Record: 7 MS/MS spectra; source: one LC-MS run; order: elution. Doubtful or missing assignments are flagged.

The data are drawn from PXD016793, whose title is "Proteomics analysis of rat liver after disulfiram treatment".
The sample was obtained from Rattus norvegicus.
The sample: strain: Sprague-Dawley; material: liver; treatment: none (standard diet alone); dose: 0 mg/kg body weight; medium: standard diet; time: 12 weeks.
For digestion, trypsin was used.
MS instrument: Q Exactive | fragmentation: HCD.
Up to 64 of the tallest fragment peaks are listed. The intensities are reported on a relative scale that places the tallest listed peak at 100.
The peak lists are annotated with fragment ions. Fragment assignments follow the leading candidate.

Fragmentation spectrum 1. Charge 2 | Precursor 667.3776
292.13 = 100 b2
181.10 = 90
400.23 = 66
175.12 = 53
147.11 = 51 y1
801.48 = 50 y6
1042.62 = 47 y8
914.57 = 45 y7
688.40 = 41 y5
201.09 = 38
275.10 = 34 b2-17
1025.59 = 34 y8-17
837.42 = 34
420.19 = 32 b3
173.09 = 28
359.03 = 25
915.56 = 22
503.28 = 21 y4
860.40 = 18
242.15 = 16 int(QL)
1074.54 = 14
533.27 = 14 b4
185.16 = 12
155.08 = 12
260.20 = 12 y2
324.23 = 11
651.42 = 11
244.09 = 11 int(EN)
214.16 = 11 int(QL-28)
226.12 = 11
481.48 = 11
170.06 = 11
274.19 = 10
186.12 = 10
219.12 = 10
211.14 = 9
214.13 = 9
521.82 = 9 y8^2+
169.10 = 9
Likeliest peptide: YQQLIK[Carbamidomethyl]ENLK, 75%

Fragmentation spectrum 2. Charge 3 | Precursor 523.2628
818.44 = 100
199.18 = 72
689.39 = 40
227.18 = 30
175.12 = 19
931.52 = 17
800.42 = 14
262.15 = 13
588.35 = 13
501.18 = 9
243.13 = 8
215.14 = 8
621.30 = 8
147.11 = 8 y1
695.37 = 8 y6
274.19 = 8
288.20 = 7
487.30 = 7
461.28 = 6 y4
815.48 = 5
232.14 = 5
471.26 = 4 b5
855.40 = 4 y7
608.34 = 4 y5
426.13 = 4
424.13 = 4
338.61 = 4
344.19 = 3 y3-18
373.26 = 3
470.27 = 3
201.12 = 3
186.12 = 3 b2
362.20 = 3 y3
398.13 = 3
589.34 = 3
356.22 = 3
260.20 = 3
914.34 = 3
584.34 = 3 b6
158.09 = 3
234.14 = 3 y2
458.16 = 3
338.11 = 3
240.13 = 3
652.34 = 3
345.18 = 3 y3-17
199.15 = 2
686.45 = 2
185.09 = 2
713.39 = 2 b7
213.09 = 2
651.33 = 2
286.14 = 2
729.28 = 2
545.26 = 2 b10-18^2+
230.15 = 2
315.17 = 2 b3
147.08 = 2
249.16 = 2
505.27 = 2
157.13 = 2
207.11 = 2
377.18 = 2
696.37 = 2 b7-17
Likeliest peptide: GKEGVIEC[Carbamidomethyl]SFVQSK, 90%
PTMs: carbamidomethylation on C8
Formula: C67H110N18O23S
Share of listed intensity explained: 11%
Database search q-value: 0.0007

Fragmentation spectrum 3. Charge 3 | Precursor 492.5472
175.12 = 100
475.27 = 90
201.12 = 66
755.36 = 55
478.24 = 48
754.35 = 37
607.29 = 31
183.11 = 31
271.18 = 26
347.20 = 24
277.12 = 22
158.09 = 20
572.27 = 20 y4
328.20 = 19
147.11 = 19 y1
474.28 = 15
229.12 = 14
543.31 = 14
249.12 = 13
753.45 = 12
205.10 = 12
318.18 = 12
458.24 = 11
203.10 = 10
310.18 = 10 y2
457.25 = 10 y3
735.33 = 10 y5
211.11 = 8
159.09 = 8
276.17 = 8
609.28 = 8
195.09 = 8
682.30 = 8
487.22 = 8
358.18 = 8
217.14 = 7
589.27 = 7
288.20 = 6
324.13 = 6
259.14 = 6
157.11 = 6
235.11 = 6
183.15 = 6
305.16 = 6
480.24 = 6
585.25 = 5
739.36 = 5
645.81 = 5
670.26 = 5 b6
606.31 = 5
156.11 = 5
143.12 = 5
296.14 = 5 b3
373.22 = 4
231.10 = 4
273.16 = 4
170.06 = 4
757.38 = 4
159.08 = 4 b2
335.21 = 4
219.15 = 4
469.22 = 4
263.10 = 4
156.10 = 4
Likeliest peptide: GTHMENAYDFYK, 90%
PTMs: none
Formula: C66H90N16O21S
Share of listed intensity explained: 9%
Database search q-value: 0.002
Protein: Hydroxymethylglutaryl-CoA synthase, mitochondrial (Hmgcs2, P22791)

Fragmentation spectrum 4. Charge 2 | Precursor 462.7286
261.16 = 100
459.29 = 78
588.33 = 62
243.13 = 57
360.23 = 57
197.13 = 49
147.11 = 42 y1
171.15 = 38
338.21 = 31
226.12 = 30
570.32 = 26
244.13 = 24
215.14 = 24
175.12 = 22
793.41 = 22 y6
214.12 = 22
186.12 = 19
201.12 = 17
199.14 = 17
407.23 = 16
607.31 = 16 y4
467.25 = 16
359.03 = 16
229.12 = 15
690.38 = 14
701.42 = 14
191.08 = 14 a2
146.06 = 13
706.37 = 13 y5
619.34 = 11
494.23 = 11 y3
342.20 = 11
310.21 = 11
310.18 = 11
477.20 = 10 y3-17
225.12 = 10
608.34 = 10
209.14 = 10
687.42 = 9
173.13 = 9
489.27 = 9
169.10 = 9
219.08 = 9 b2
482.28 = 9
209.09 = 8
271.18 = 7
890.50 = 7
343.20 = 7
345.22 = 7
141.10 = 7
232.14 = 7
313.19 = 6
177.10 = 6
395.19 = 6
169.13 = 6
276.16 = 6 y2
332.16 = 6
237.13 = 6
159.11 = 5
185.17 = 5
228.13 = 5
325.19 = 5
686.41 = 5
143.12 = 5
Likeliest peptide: MSVIW[Dioxidation]EK, 40%

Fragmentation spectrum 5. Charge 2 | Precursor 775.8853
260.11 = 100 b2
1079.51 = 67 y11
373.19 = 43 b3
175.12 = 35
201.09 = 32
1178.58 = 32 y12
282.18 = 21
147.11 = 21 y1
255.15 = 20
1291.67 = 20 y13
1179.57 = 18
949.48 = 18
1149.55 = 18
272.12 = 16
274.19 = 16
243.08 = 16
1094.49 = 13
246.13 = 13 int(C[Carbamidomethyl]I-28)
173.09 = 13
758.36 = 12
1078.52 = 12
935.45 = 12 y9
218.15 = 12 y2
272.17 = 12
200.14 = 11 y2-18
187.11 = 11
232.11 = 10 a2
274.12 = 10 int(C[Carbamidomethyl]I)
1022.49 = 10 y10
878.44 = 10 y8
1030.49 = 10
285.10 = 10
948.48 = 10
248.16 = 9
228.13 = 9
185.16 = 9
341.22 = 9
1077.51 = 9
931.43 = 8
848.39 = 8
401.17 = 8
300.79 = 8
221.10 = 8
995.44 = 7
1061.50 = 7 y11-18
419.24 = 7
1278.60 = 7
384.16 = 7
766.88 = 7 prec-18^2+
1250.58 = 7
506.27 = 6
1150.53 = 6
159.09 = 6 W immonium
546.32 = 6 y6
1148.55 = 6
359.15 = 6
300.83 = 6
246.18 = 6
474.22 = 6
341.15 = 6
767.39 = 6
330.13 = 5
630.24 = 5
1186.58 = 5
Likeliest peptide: VC[Carbamidomethyl]IVGSGNW[Dioxidation]GSAIAK, 85%
PTMs: carbamidomethylation on C2 and dioxidation on W9
Formula: C66H107N19O22S
Share of listed intensity explained: 44%
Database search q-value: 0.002
Protein: Glycerol-3-phosphate dehydrogenase [NAD(+)], cytoplasmic (Gpd1, O35077)

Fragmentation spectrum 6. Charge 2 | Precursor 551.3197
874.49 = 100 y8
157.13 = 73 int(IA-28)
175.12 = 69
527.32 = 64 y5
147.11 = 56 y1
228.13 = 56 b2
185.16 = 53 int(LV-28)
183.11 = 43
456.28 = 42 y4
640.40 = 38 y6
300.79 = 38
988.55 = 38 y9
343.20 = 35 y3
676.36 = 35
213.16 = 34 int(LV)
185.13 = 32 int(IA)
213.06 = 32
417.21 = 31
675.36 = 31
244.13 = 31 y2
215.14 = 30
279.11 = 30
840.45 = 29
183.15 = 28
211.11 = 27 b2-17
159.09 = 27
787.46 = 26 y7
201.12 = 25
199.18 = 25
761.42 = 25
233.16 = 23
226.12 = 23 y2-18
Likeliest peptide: LNSFIALVD[Dehydrated]K, 90%
PTMs: dehydration on D9
Formula: C52H84N12O14
Share of listed intensity explained: 58%
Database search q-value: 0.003

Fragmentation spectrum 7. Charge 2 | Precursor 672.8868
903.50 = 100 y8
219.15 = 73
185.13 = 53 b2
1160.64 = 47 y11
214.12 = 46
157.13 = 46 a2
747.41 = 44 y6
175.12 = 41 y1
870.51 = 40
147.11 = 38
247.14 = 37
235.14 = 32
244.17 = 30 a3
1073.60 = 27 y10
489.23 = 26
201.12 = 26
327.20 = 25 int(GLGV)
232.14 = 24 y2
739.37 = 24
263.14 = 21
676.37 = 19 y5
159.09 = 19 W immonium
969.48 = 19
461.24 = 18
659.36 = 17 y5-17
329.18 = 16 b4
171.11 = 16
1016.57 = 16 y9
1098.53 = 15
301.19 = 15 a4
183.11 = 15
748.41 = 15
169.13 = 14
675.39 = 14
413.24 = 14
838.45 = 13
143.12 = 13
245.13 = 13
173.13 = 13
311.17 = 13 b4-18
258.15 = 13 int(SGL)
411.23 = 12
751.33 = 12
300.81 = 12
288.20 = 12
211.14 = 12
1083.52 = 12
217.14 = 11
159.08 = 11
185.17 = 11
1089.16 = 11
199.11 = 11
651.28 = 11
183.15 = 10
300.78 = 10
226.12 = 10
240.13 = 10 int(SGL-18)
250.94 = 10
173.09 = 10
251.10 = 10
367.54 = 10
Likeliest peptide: IASGLGVAW[Dioxidation]IIGR, 85%
PTMs: dioxidation on W9
Formula: C61H101N17O17
Share of listed intensity explained: 43%
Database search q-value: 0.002